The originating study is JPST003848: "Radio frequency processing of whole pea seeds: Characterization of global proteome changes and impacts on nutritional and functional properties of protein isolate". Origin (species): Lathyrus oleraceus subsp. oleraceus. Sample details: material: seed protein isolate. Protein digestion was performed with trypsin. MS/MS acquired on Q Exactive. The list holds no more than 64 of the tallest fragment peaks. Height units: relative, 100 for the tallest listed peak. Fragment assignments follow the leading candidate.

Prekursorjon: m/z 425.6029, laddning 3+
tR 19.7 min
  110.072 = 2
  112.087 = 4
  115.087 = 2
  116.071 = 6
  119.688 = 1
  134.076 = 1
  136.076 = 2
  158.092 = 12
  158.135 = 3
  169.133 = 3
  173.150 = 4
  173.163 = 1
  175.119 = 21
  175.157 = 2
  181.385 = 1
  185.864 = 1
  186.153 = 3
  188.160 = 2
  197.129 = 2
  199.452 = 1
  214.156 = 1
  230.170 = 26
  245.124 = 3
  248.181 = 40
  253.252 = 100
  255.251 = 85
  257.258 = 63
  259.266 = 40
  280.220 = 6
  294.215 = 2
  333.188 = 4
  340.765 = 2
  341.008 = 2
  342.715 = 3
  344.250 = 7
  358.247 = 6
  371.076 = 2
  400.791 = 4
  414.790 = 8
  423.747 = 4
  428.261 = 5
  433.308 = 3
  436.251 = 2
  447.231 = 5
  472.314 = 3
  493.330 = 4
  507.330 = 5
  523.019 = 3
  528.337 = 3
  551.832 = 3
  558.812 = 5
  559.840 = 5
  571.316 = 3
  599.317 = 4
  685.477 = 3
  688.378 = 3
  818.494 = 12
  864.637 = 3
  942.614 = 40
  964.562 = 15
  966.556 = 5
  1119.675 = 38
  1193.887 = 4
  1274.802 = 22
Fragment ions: y1 = 175.119; y3 = 333.188; y4 = 447.231; y6 = 688.378; b1²⁺ = 294.215; b2²⁺ = 358.247; b3²⁺ = 414.790; b4 = 942.614; b5²⁺ = 507.330; y1-NH3 = 158.092; y2-NH3 = 245.124; prec = 1274.802; imm. R-NH3 = 112.087; intact tag = 230.170
Peptide: [+229.1629]-K[+229.1629]QLNASR
Match probability: 99%
PTMs: a TMT 6/10/11-plex tag on the N-terminus and a TMT 6/10/11-plex tag on K1
Chemical formula: C49[13C]8H101N15[15N]2O15
Monoisotopic mass: 1273.7872 Da
Precursor mass error: -0.3 ppm
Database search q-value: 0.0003
Protein: Glucose-6-phosphate isomerase (KIW84_011990, A0A9D5BGD5)
Residues: 534-540
Species: Pisum sativum
Order not shown by the fragments: none